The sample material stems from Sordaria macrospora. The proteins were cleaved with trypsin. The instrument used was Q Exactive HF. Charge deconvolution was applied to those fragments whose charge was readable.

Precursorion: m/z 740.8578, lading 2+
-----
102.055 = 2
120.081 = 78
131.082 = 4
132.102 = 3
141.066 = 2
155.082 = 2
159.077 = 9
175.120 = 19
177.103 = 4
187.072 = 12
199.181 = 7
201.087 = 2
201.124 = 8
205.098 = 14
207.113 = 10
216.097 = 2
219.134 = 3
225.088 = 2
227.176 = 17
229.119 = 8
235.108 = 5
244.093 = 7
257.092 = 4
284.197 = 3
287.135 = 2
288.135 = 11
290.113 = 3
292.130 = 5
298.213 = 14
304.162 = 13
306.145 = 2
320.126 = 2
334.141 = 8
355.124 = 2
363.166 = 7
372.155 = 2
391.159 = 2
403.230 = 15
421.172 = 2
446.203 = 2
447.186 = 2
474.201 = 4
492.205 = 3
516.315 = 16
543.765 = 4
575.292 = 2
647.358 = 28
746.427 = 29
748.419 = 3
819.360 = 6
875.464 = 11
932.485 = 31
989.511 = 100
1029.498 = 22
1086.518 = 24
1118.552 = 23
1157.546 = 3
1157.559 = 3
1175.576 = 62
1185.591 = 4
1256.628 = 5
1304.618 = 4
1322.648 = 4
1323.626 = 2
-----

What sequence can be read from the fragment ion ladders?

Charge 2+ and m/z 740.8578 put the neutral mass of the precursor at 1479.701 Da.

Starting from water plus a proton (19.018), the y series reads from the C-terminus:
y1 175.120: +156.102 = R
y2 304.162: +129.042 = E
y3 403.230: +99.068 = V
y4 516.315: +113.085 = L/I
y5 647.358: +131.043 = M
y6 746.427: +99.069 = V
y7 875.464: +129.037 = E
y8 932.485: +57.021 = G
y9 989.511: +57.026 = G
y10 1118.552: +129.041 = E
y11 1175.576: +57.024 = G
y12 1322.648: +147.072 = F
Interval from the last y ion to the full peptide (MH+): 158.06 = perhaps A + S, or G + T (order unknown)

In the b series, reading runs from the N-terminus and begins at a proton (1.007):
b2 159.077: +158.070 = perhaps A + S, or G + T (order unknown)
b3 306.145: +147.068 = F
b4 363.166: +57.021 = G
b5 492.205: +129.039 = E

Together the steps give <158.070>FGEGGEVMLVER, with each open stretch written as its mass. L stands for leucine or isoleucine, which have the same mass.

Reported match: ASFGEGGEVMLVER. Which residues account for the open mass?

Gap 158.070 -> AS (158.069)
Calculated mass 1479.703 Da; observed 1479.701 Da.

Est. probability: 0.99
Fragment ions: y9 at 989.511, imm. F at 120.081, y11 at 1175.576, y8 at 932.485, y6 at 746.427, y5 at 647.358, y10 at 1118.552, y1 at 175.120, y4 at 516.315, y3 at 403.230, internal FG at 205.098, y2 at 304.162, internal GE at 187.072, b3-H2O at 288.135, y7 at 875.464, internal SF-CO at 207.113, b2 at 159.077, internal FGE at 334.141, internal EV at 229.119, internal EV-CO at 201.124, internal GEG at 244.093, b4 at 363.166, internal SF at 235.108, internal SFG at 292.130, internal FG-CO at 177.103, y12-H2O at 1304.618, y12 at 1322.648, a2 at 131.082, b5-H2O at 474.201, y11-H2O at 1157.559, b5 at 492.205, y2-NH3 at 287.135, internal FGEG at 391.159, b3 at 306.145, internal SFGE at 421.172, imm. E at 102.055, b2-H2O at 141.066